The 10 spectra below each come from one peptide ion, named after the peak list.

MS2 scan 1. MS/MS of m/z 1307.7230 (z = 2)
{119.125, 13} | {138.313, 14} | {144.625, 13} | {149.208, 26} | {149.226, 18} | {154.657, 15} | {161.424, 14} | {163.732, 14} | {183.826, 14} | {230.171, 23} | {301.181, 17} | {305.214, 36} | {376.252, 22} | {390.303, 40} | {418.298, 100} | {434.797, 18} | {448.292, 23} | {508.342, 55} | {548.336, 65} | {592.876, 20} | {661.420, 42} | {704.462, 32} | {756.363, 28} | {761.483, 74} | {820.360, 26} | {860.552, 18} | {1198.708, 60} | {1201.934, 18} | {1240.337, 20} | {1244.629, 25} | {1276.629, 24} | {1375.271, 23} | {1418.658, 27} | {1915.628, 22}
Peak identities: 305.214 tag ion | 376.252 b1 | 508.342 y2 | 548.336 b3 | 661.420 b4 | 704.462 y4 | 761.483 y5 | 860.552 y6 | 1198.708 y10
Ranked matches: {"(+304.21)-AATLPNTEGEQPGPSVGPVGK(+304.21)": "90%"}
Elemental formula: C102[13C]14H190N26[15N]4O37 | Taxon: Mus musculus

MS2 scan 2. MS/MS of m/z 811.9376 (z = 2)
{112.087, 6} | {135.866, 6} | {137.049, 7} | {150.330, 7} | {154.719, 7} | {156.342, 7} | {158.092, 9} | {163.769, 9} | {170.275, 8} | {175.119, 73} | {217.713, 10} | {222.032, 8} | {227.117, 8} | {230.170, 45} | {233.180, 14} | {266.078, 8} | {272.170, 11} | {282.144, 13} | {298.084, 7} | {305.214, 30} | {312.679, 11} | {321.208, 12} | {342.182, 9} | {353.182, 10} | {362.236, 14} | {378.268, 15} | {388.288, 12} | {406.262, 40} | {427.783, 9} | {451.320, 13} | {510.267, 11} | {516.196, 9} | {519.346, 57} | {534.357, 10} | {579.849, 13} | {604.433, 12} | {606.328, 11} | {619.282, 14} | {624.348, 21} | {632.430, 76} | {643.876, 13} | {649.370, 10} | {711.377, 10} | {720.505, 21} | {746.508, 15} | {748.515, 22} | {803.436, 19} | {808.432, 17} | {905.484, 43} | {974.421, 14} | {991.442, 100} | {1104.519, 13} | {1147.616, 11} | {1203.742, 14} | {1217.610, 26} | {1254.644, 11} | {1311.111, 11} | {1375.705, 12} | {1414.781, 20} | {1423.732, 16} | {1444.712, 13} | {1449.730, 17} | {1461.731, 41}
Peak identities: 112.087 imm R-NH3 | 158.092 y1-NH3 | 175.119 y1 | 305.214 tag ion | 378.268 a1 | 406.262 b1 | 519.346 b2 | 604.433 a3 | 619.282 y6 | 632.430 b3 | 974.421 y10-NH3 | 991.442 y10 | 1104.519 y11 | 1217.610 y12
Ranked matches: {"(+304.21)-TLLPSTSGTGNDR": "90%"}
Elemental formula: C61[13C]7H116N18[15N]2O25 | Taxon: Mus musculus

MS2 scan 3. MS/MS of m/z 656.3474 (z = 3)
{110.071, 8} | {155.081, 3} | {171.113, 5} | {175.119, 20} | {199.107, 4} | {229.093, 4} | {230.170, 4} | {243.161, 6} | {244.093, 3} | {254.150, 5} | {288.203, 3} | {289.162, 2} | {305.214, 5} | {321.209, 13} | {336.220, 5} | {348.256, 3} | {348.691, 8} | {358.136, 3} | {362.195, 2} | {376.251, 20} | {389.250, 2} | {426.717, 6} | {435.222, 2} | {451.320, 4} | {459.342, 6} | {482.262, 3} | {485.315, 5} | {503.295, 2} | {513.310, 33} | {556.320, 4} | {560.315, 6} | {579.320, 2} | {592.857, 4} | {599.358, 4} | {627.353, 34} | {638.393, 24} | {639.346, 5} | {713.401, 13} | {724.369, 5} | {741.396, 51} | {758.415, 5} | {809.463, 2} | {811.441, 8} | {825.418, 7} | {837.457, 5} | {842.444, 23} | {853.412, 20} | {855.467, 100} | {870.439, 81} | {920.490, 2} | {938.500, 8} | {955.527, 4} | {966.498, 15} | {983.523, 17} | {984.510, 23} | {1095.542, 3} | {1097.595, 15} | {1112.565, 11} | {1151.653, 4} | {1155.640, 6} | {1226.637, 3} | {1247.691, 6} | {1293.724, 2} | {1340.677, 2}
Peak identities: 110.071 imm H | 155.081 int(PG) | 171.113 int(PT-CO) | 175.119 y1 | 199.107 int(PT) | 229.093 int(NN) | 244.093 int(NE) | 288.203 y2 | 305.214 tag ion | 348.256 a1 | 358.136 int(NNE) | 362.195 b4-H2O(2+) | 376.251 b1 | 389.250 y3 | 426.717 b5-H2O(2+) | 485.315 a2 | 503.295 y4 | 513.310 b2 | 560.315 y5 | 599.358 a3 | 627.353 b3 | 713.401 a4 | 724.369 b4-NH3 | 741.396 b4 | 758.415 y7 | 837.457 y8-H2O | 842.444 a5 | 853.412 b5-NH3 | 855.467 y8 | 870.439 b5 | 955.527 a6 | 966.498 b6-NH3 | 983.523 b6 | 984.510 y9 | 1095.542 b7-NH3 | 1097.595 y10 | 1112.565 b7 | 1226.637 y11 | 1340.677 y12
Ranked matches: {"(+304.21)-AHNNELEPTPGNTLR": "99%"}
Elemental formula: C77[13C]7H136N24[15N]2O28 | Taxon: Mus musculus

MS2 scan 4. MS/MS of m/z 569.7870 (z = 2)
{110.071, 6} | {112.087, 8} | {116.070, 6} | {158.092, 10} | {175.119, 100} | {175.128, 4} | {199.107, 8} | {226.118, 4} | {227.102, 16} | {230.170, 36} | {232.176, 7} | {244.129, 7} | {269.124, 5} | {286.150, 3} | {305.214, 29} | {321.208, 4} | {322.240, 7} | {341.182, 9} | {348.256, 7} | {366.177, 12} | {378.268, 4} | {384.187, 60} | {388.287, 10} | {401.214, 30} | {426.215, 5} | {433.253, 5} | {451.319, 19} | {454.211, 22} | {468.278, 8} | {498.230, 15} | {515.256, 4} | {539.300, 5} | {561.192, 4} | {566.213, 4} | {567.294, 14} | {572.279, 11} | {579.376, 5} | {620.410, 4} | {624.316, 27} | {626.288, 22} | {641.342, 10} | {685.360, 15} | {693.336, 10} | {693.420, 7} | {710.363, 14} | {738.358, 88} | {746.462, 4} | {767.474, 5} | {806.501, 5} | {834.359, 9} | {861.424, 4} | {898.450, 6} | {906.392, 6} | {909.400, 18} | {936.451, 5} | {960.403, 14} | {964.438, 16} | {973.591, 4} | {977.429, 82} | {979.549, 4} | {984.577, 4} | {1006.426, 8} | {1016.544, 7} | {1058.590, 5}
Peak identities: 112.087 imm R-NH3 | 158.092 y1-NH3 | 175.119 y1 | 199.107 int(PE-CO) | 227.102 int(PE) | 269.124 int(GNP) | 286.150 y2-H2O | 305.214 tag ion | 384.187 y3-NH3 | 401.214 y3 | 426.215 a1 | 454.211 b1 | 498.230 y4-NH3 | 515.256 y4 | 539.300 a2 | 567.294 b2 | 572.279 y5 | 624.316 b3 | 685.360 y6 | 710.363 a4 | 738.358 b4
Ranked matches: {"[+304.2071]-C[+45.9877]LGNPER": "90%"}
Taxon: Mus musculus

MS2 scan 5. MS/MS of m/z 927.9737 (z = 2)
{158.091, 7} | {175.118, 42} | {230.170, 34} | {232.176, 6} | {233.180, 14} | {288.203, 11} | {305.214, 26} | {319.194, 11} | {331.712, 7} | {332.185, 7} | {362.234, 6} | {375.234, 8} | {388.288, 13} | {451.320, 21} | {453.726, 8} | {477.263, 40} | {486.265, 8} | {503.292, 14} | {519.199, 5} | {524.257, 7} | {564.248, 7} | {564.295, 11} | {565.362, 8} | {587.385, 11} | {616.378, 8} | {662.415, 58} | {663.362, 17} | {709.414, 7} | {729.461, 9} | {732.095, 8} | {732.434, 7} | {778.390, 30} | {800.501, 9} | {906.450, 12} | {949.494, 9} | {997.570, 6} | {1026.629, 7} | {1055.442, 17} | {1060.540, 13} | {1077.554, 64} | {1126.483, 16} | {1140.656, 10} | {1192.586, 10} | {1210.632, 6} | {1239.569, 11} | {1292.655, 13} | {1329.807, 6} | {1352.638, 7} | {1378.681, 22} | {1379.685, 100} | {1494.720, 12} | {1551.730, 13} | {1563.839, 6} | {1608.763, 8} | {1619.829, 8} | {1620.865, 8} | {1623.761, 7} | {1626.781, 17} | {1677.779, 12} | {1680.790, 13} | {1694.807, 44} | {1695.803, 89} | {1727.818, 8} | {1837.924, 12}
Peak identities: 158.091 y1-NH3 | 175.118 y1 | 288.203 y2 | 305.214 tag ion | 362.234 b1 | 375.234 y3 | 477.263 b2 | 486.265 y4-NH3 | 503.292 y4 | 564.295 b3 | 616.378 y5 | 663.362 b4 | 729.461 y6 | 778.390 b5 | 800.501 y7 | 906.450 b6 | 949.494 y8 | 1055.442 b7 | 1060.540 y9-NH3 | 1077.554 y9 | 1126.483 b8 | 1192.586 y10 | 1239.569 b9 | 1352.638 b10 | 1378.681 y12
Ranked matches: {"[+304.2071]-GDSVDQC[+45.9877]ALIQSIR": "90%"}
Taxon: Mus musculus

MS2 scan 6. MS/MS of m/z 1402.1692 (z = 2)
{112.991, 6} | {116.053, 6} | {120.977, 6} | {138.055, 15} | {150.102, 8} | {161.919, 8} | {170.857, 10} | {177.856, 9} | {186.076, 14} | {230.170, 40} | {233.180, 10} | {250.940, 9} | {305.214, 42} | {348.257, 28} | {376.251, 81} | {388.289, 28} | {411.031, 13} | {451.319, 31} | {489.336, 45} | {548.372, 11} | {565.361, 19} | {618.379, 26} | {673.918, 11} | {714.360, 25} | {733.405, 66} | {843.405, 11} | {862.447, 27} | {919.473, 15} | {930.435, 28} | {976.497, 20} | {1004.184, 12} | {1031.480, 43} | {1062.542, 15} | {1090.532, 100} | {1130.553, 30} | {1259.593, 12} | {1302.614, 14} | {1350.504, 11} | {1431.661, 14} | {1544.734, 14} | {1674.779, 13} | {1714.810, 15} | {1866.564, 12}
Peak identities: 305.214 tag ion | 348.257 a1 | 376.251 b1 | 451.319 y1 | 489.336 b2 | 565.361 y2 | 618.379 b3 | 714.360 y3 | 733.405 b4 | 843.405 y4 | 862.447 b5 | 919.473 b6 | 930.435 y5 | 976.497 b7 | 1031.480 y6 | 1062.542 a8 | 1090.532 b8 | 1130.553 y7 | 1259.593 y8 | 1302.614 b10 | 1431.661 b11 | 1544.734 b12
Ranked matches: {"[+304.2071]-AIEDEGGNPDEIEVTSEC[+45.9877]NK[+304.2071]": "90%"}
Taxon: Mus musculus

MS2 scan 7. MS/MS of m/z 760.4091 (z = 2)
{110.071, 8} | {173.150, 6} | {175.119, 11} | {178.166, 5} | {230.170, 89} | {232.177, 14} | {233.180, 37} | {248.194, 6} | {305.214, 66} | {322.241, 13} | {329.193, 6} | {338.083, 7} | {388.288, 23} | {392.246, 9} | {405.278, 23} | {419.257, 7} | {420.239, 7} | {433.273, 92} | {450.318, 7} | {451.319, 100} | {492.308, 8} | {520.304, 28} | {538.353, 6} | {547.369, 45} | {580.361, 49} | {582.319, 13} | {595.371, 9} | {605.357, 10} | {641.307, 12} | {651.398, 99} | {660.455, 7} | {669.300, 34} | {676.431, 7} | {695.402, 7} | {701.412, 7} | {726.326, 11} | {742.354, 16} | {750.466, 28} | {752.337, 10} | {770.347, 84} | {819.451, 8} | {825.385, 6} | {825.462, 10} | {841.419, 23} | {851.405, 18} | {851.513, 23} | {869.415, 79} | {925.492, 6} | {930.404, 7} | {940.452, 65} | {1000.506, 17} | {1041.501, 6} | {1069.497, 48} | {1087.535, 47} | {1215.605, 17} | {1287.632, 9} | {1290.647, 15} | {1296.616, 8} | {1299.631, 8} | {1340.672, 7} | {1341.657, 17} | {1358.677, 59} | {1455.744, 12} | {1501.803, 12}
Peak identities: 305.214 tag ion | 338.083 int(SC[+45.9877]T) | 405.278 a1 | 433.273 b1 | 451.319 y1 | 492.308 a2 | 520.304 b2 | 580.361 y2 | 641.307 a3 | 651.398 y3 | 669.300 b3 | 742.354 a4 | 750.466 y4 | 752.337 b4-H2O | 770.347 b4 | 841.419 a5 | 851.405 b5-H2O | 851.513 y5 | 869.415 b5 | 940.452 b6 | 1000.506 y6 | 1041.501 a7 | 1069.497 b7 | 1087.535 y7
Ranked matches: {"[+304.2071]-QSC[+45.9877]TVAEK[+304.2071]": "90%"}
Taxon: Mus musculus

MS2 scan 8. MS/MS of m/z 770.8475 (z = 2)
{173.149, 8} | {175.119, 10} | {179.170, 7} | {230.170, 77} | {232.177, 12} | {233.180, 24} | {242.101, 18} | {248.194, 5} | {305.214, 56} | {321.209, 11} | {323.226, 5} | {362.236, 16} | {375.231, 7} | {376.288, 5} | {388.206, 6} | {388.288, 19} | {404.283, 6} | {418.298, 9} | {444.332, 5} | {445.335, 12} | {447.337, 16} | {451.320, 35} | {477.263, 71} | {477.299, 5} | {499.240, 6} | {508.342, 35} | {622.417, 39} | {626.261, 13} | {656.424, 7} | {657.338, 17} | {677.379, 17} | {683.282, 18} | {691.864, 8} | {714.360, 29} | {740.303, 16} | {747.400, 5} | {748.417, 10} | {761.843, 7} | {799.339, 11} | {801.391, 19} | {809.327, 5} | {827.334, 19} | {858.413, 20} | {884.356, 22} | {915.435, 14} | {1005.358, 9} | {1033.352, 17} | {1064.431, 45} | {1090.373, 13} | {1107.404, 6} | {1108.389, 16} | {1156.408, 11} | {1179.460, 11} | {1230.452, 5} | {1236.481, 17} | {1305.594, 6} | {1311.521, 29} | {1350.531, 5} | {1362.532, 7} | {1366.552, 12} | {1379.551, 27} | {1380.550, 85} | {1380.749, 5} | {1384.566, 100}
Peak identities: 305.214 tag ion | 362.236 b1 | 451.320 y1 | 477.263 b2 | 508.342 y2 | 626.261 b3 | 657.338 y3 | 683.282 b4 | 714.360 y4 | 740.303 b5 | 761.843 prec-H2O(2+) | 799.339 a6 | 801.391 y5 | 809.327 b6-H2O | 827.334 b6 | 858.413 y6 | 884.356 b7 | 915.435 y7 | 1005.358 a8 | 1033.352 b8 | 1064.431 y8 | 1090.373 b9 | 1179.460 y9
Ranked matches: {"[+304.2071]-GDC[+45.9877]GGSGC[+45.9877]GK[+304.2071]": "90%"}
Taxon: Mus musculus

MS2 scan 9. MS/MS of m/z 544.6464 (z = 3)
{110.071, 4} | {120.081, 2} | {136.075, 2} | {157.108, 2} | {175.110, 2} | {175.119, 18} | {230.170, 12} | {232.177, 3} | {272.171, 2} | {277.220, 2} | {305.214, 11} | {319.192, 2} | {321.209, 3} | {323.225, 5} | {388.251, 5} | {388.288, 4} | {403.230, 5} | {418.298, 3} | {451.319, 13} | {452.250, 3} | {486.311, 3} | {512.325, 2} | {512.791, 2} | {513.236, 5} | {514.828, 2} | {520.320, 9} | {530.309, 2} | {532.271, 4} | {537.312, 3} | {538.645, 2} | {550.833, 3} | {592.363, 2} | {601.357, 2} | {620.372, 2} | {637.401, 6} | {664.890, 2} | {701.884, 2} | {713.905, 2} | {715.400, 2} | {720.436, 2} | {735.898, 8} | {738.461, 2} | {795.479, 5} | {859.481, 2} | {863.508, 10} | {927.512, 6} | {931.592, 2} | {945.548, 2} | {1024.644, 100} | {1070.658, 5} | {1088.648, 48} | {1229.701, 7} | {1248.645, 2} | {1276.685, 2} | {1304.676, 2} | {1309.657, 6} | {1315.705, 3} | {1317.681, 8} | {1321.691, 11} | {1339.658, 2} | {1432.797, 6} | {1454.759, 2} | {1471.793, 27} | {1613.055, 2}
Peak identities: 120.081 imm F | 157.108 y1-H2O | 175.119 y1 | 305.214 tag ion | 403.230 y3 | 486.311 b3(2+) | 532.271 y4 | 538.645 prec-H2O(3+) | 550.833 b4(2+) | 664.890 b6(2+) | 1229.701 b5
Ranked matches: {"(+304.21)-SK(+304.21)FEEVER": "90%"}
Elemental formula: C60[13C]14H120N14[15N]4O22 | Taxon: Mus musculus

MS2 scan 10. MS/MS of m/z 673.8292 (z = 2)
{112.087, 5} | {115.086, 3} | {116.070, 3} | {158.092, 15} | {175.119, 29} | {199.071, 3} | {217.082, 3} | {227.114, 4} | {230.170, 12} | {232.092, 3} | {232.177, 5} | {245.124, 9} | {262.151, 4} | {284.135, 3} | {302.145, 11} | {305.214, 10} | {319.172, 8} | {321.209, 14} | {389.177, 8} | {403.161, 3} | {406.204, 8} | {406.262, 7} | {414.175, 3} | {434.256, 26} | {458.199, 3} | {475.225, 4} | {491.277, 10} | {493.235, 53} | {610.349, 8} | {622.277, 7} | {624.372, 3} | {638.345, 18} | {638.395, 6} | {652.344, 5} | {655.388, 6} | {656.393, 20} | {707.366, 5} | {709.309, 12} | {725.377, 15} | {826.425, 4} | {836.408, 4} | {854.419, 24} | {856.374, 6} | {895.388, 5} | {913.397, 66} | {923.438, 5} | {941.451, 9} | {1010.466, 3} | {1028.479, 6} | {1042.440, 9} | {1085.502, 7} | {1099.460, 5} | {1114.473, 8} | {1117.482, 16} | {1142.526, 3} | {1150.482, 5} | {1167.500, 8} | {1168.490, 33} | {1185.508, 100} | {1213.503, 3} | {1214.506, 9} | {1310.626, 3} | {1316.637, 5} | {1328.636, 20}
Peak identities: 112.087 imm R-NH3 | 158.092 y1-NH3 | 175.119 y1 | 199.071 int(SE-H2O) | 217.082 int(SE) | 232.092 int(SSG) | 245.124 y2-NH3 | 262.151 y2 | 302.145 y3-NH3 | 305.214 tag ion | 319.172 y3 | 389.177 y4-NH3 | 406.204 y4 | 406.262 a1 | 434.256 b1 | 475.225 y5-H2O | 491.277 b2 | 493.235 y5 | 610.349 a3 | 622.277 y6 | 638.345 b3 | 707.366 b4-H2O | 709.309 y7 | 725.377 b4 | 826.425 a5 | 836.408 b5-H2O | 854.419 b5 | 856.374 y8 | 895.388 y9-H2O | 913.397 y9 | 923.438 b6-H2O | 941.451 b6 | 1010.466 b7-H2O | 1028.479 b7 | 1085.502 b8
Ranked matches: {"(+304.21)-EGFSESSGSR": "99%"}
Elemental formula: C49[13C]7H88N14[15N]2O22 | Taxon: Mus musculus

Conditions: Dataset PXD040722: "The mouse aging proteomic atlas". The sample analysed here came from Mus musculus. Peptides were produced with trypsin as the protease. The instrument used was Orbitrap Fusion Lumos.